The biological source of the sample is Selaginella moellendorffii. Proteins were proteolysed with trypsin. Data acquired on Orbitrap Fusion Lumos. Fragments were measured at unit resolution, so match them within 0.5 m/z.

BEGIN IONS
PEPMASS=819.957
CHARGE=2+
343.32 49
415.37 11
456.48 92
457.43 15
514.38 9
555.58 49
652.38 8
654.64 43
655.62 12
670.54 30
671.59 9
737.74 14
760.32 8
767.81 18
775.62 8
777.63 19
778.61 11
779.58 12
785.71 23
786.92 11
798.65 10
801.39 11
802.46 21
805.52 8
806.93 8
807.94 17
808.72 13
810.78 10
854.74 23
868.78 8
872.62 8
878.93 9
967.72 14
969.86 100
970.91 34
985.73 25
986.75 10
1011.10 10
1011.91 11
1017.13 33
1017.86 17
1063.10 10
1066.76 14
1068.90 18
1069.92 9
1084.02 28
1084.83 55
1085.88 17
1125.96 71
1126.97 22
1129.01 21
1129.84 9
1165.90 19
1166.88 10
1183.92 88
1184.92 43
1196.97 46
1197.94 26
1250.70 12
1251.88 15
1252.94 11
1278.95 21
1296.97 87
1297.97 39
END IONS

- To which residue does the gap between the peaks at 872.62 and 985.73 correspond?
  Gap: 113.11 | Match: leucine or isoleucine (L/I) | Residue mass: 113.08

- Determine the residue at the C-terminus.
  R, that is, arginine.

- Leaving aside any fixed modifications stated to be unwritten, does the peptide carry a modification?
  None.

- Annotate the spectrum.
  343.32 is y3 +PAR, 456.48 is y4 +L, 555.58 is y5 +V, 654.64 is y6 +V, 767.81 is y7 +L, 854.74 is y8 +S, 969.86 is y9 +D, 1068.90 is y10 +V, 1125.96 is y11 +G, 1196.97 is y12 +A, 514.38 is b5, 670.54 is b7 +GV, 785.71 is b8 +D, 872.62 is b9 +S, 985.73 is b10 +L, 1084.83 is b11 +V, 1183.92 is b12 +V, 1296.97 is b13 +L, 967.72 is b10-H2O, 1066.76 is b11-H2O, 1165.90 is b12-H2O, 1278.95 is b13-H2O, 415.37 is a4, 457.43 is y4 iso1, 655.62 is y6 iso1, 671.59 is b7 iso1, 970.91 is y9 iso1, 986.75 is b10 iso1, 1069.92 is y10 iso1, 1085.88 is b11 iso1, 1126.97 is y11 iso1, 1166.88 is b12-H2O iso1, 1184.92 is b12 iso1, 1197.94 is y12 iso1, 1297.97 is b13 iso1

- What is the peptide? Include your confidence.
  VDDIAGVDSLVVLPAR
Conf.: near certain
Runners-up: nothing close